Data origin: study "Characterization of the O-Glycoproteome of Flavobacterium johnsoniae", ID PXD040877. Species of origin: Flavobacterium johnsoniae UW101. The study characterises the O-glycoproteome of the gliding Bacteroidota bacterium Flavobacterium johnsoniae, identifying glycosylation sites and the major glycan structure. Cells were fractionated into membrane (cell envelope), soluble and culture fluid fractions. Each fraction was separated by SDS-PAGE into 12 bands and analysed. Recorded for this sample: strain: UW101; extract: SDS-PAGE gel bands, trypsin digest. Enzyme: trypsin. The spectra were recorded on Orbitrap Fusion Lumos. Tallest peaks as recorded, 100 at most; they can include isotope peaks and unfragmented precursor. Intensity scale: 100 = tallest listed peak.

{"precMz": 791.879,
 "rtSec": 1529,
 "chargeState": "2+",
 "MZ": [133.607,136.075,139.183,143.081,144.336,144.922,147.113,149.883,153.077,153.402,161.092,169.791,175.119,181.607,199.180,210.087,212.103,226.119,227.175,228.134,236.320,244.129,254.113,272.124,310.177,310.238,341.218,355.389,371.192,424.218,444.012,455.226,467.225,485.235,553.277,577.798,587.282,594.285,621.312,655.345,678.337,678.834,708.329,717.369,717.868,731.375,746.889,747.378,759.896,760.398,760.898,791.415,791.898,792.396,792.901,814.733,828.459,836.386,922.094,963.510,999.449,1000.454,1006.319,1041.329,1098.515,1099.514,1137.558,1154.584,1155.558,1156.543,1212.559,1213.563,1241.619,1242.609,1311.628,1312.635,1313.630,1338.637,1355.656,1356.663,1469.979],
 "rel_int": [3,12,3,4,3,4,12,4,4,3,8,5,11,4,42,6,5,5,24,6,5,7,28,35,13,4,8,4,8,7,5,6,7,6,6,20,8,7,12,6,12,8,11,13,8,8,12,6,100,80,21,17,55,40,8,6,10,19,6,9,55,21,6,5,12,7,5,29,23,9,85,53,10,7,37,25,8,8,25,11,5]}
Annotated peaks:
175.119,y1
594.285,y6
708.329,y7
836.386,y8
999.449,y9
1098.515,y10
1212.559,y12
1311.628,y13
272.124,b2
371.192,b3
485.235,b5
254.113,b2-H2O
467.225,b5-H2O
244.129,a2
228.134,int(QV)
136.075,immonium Y
1000.454,y9 M+1
1099.514,y10 M+1
1213.563,y12 M+1
1312.635,y13 M+1
1313.630,y13 M+2
Assignment: (+42.01)-TQVGGVYQNSSSTGR
Estimated probability: 80%